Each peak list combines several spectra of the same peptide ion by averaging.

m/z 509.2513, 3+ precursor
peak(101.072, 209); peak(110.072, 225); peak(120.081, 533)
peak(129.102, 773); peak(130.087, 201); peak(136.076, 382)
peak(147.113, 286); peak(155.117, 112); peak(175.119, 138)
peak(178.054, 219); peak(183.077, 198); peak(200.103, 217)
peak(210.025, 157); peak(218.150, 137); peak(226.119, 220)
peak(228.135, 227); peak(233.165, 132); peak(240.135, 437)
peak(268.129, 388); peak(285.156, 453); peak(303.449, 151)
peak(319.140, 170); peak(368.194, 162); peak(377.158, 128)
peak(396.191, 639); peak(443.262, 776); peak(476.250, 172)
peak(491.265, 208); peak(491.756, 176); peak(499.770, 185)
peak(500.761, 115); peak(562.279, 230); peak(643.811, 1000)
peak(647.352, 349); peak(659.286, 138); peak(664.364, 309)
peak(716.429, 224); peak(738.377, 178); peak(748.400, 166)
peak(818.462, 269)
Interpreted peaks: y1 +K 147.113; y2 +A 218.150; y4 +PQ 443.262; y6 +GF 647.352; y7 +T 748.400; y1-H2O 129.102; y1-NH3 130.087; b3-H2O 377.158; b7-H2O 659.286; Q immonium 101.072; H immonium 110.072; F immonium 120.081
Sequences that fit:
* EQHPGGATTGFPQAK | probable, 90%
Molecular formula: C66H100N20O22 | Calculated mass: 1524.7321 Da | Matched intensity: 34% | Backbone bonds with an ion: 5 of 14 | Order not shown by the fragments: E1-T8, G10-F11, P12-Q13

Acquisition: Sample origin: Escherichia coli. The data were collected using HCD fragmentation.